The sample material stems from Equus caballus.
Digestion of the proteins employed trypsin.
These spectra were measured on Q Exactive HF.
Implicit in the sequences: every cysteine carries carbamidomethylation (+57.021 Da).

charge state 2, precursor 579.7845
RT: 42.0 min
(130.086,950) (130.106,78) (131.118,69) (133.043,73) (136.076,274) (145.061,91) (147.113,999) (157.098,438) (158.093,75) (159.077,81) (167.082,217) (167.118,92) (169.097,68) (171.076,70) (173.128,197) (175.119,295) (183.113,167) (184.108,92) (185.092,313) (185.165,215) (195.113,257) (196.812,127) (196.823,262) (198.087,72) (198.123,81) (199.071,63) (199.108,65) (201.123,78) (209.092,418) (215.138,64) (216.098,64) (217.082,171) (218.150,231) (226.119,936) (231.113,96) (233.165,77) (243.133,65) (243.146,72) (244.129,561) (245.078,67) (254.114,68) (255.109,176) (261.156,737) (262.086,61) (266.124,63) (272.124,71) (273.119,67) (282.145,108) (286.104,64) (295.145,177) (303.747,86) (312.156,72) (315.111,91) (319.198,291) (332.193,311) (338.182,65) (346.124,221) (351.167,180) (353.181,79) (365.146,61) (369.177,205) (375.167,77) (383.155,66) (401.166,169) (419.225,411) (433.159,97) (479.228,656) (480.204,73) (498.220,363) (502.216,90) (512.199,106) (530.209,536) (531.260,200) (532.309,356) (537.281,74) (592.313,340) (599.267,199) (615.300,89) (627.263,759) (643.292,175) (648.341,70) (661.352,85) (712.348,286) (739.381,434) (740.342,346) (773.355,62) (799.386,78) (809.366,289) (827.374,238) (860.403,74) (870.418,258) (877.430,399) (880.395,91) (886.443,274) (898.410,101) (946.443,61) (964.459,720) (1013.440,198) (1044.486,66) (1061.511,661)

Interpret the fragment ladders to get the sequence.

For precursor m/z 579.7845 and charge 2+: neutral mass 1157.554 Da.

Reading the y ions from the C-terminus, with water plus a proton (19.018) as the start:
y1 147.113: +128.095 = K
y2 261.156: +114.043 = N
y3 332.193: +71.037 = A
y4 419.225: +87.032 = S
y5 532.309: +113.084 = L/I
y6 661.352: +129.043 = E
y8 877.430: +216.078 = a gap that may be D + T, or E + S (this step gives no order)
y9 964.459: +87.029 = S
y10 1061.511: +97.052 = P
Gap between the last y ion and the whole peptide (MH+): 97.05 = P

Stepping through the b ions from the N-terminus, beginning from a proton (1.007):
b2 195.113: +194.106 = possibly P + P
b3 282.145: +87.032 = S
b4 369.177: +87.032 = S
b5 498.220: +129.043 = E
b6 627.263: +129.043 = E
b7 740.342: +113.079 = L/I
b8 827.374: +87.032 = S
b9 898.410: +71.036 = A
The gap from the last b ion to the whole peptide (MH+, less water) is 242.14, which corresponds to a gap that may be E + L/I, or K + N (this step gives no order)

The matched peptide is PPSSEELSANK, calculated mass 1157.556 Da. The masses do not tell L from I, so that choice is not read from the ladders.

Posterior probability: 99%
Fragment matches: 147.113 y1, 261.156 y2, 332.193 y3, 419.225 y4, 532.309 y5, 661.352 y6, 877.430 y8, 964.459 y9, 1061.511 y10, 531.260 y10²⁺, 195.113 b2, 282.145 b3, 369.177 b4, 498.220 b5, 627.263 b6, 740.342 b7, 827.374 b8, 898.410 b9, 130.086 y1-NH3, 243.146 y2-H2O, 244.129 y2-NH3, 860.403 y8-NH3, 946.443 y9-H2O, 1044.486 y10-NH3, 351.167 b4-H2O, 809.366 b8-H2O, 167.118 a2, 599.267 a6, 712.348 a7, 799.386 a8, 870.418 a9, 157.098 internal PS-CO, 159.077 internal SA, 167.082 internal PS-H2O, 173.128 internal LS-CO, 183.113 internal LS-H2O, 185.092 internal PS, 199.071 internal SE-H2O, 201.123 internal LS, 215.138 internal EL-CO, 217.082 internal SE, 243.133 internal EL, 254.114 internal PSS-H2O, 255.109 internal SAN-H2O, 272.124 internal PSS, 273.119 internal SAN, 346.124 internal SEE, 401.166 internal PSSE, 433.159 internal SSEE, 530.209 internal PSSEE, 643.292 internal PSSEEL